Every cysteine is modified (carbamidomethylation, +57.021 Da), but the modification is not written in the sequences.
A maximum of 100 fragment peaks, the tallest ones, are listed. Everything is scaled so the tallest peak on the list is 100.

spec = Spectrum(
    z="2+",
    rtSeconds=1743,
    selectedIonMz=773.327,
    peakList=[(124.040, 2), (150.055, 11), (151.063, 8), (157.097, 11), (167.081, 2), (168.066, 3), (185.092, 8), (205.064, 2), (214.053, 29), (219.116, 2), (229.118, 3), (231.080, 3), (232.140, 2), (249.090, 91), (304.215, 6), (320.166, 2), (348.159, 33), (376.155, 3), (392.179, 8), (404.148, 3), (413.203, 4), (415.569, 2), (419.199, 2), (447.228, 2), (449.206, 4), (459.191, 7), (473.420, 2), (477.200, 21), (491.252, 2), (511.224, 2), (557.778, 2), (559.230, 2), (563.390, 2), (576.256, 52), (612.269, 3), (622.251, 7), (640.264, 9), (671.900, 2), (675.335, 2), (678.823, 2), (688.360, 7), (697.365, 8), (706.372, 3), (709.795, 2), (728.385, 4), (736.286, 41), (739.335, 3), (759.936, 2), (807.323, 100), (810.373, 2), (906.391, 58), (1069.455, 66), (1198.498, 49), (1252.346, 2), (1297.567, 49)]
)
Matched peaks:
m/z 185.092: b2-CH4SO
m/z 229.118: VE internal
m/z 231.080: b2-H2O
m/z 232.140: y2
m/z 249.090: b2
m/z 320.166: a3
m/z 348.159: b3
m/z 376.155: M[+15.9949]VE internal
m/z 392.179: VEY internal
m/z 413.203: b4-CH4SO
m/z 449.206: a4
m/z 459.191: b4-H2O
m/z 477.200: b4
m/z 491.252: VEYV internal
m/z 559.230: y5-NH3
m/z 576.256: y5
m/z 612.269: a5
m/z 622.251: b5-H2O
m/z 640.264: b5
m/z 675.335: b6-CH4SO
m/z 736.286: y6
m/z 739.335: b6
m/z 807.323: y7
m/z 810.373: b7
m/z 906.391: y8
m/z 1069.455: y9
m/z 1198.498: y10
m/z 1297.567: y11
Likeliest peptide: TM[+15.9949]VEYVACPSCGR
Assignment confidence: very strong
Modified residues: oxidation on M2; Elemental formula: C62H100N18O22S3; Bond coverage: 8 of 12; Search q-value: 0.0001; From protein: 4-hydroxy-3-methylbut-2-en-1-yl diphosphate synthase (ferredoxin) (ispG, P73672); Location: 305-317; Observed mass: 1544.639 Da; Order not shown by the fragments: T1-M2, P9-C11, G12-R13

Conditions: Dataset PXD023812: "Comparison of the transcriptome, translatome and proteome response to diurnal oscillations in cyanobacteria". The sample material stems from Synechocystis sp. PCC 6803 substr. GT-I. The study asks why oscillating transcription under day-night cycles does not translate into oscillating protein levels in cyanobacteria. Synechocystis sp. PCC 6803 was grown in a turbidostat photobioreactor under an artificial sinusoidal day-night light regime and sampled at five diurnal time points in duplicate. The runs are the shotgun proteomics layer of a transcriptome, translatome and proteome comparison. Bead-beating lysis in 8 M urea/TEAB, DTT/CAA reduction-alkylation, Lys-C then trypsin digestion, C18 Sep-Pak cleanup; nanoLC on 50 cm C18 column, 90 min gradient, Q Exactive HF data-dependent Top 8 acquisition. Proteolysis: trypsin. Acquisition: HCD on Q Exactive HF.